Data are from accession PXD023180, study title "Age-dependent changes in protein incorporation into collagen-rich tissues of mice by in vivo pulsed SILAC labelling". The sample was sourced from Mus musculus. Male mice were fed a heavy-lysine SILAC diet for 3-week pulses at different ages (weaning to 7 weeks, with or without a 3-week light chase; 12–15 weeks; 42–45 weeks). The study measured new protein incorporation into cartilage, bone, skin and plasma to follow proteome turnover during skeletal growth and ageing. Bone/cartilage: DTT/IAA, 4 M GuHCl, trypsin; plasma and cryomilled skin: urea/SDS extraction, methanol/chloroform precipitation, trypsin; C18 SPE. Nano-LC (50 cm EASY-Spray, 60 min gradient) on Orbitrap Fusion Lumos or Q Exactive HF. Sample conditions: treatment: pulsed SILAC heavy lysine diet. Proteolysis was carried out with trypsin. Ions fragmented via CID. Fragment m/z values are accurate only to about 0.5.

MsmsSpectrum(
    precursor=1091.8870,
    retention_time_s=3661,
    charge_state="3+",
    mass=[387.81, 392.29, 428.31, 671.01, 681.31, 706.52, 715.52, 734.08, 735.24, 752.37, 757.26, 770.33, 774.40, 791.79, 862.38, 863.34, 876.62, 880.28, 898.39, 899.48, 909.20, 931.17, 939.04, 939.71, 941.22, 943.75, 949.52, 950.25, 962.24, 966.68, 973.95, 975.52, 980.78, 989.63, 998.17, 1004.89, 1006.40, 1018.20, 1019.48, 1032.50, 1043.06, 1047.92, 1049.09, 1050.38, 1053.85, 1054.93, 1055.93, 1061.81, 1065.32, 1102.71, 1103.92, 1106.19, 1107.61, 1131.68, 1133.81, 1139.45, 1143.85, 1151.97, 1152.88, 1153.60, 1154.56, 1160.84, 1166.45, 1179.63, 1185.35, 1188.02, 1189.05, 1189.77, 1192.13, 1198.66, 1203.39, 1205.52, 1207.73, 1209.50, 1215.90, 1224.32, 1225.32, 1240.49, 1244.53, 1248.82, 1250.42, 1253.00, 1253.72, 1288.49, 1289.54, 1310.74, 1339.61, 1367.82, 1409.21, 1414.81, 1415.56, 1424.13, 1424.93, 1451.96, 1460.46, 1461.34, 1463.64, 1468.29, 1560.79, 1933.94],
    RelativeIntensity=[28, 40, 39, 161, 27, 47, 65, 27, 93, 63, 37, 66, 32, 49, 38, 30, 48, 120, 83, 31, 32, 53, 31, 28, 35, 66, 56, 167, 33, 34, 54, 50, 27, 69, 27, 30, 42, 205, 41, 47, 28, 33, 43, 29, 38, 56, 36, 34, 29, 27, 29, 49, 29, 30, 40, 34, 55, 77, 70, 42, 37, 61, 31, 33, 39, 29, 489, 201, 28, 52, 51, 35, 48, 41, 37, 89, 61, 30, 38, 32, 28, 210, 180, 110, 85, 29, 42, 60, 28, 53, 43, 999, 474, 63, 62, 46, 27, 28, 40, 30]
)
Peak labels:
1424.13 y31^2
1189.05 y25^2
1253.00 y27^2
671.01 y13^2
880.28 b11-18
1288.49 y28^2
735.24 y15^2
1224.32 y26^2
898.39 b11
770.33 b9
876.62 y18^2
428.31 b5
774.40 y7
899.48 b11+i
1240.49 b15
1933.94 b23
681.31 b8-18
Matches:
#1 GPSGEP(ox)GTAGAP(ox)GTAGPQGLLGAP(ox)GILGLP(ox)GSRGER, 0.40
Precursor neutral mass: 3272.639 Da